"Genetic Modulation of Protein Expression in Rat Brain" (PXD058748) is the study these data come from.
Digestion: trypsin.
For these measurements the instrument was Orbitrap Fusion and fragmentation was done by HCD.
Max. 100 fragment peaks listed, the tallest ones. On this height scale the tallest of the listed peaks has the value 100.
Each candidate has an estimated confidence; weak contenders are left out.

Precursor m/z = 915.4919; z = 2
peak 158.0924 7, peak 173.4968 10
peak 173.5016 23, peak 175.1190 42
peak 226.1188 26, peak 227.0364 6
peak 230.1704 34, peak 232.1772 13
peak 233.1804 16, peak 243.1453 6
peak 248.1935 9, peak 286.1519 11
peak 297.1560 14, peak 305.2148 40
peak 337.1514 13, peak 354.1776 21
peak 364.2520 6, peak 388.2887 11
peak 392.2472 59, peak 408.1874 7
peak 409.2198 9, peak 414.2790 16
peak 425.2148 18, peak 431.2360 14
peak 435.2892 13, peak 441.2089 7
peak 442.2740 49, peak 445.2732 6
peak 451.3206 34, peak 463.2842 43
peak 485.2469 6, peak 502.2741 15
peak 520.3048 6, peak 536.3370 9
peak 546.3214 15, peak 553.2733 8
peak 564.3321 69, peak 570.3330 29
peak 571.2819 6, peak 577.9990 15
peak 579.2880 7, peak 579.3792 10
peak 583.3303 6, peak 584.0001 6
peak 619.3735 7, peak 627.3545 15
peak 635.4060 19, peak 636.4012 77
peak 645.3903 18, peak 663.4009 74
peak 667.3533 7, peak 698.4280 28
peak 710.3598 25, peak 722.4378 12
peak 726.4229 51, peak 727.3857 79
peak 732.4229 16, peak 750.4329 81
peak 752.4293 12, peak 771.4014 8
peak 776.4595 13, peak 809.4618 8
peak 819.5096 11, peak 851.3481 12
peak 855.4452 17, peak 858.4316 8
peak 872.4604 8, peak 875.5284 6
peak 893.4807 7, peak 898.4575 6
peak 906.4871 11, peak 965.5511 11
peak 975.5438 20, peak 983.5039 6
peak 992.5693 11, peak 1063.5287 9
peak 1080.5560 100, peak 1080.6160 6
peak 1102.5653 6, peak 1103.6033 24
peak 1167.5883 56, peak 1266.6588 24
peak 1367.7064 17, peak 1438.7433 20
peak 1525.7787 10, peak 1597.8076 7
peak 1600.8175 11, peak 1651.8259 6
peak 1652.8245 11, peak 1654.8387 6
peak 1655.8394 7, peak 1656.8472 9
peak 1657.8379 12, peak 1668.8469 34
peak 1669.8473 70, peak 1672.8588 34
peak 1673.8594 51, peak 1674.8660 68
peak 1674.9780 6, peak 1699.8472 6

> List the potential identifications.
(tmtpro)-SATVSPQQPQAQQR, secure, 99%

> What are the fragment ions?
* 1080.56 = y9
* 750.43 = b5
* 727.39 = y6
* 663.40 = b4
* 564.33 = b3
* 392.25 = b1
* 1167.59 = y10
* 463.28 = b2
* 175.12 = y1
* 305.21 = cleaved tag
* 226.12 = int PQ
* 710.36 = y6-NH3
* 1103.60 = b8
* 1266.66 = y11
* 354.18 = int PQQ
* 975.54 = b7
* 1438.74 = y13
* 635.41 = a4
* 425.21 = int QPQA
* 645.39 = b4-H2O
* 1367.71 = y12
* 855.45 = y7
* 732.42 = b5-H2O
* 546.32 = b3-H2O
* 502.27 = y4
* 297.16 = int PQA
* 431.24 = y3
* 435.29 = a2
* 722.44 = a5
* 906.49 = p-H2O(2+)
* 286.15 = y2-NH3
* 1063.53 = y9-NH3
* 536.34 = a3
* 553.27 = int PQAQQ
* 158.09 = y1-NH3
* 441.21 = int SPQQ
* 579.29 = int PQQPQ
* 983.50 = y8
* 445.27 = b2-H2O
* 364.25 = a1
* 485.25 = y4-NH3

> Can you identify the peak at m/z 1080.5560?
m/z 1080.5560 is due to y9, that is, the last 9 residues (PQQPQAQQR), charge 1+.

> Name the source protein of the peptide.
RCG57450 (rCG_57450, A6JH59), residues 599 to 612 (other genes whose proteins hold it: 1).

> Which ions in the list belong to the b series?
b1, b2, b3, b4, b5, b7 and b8.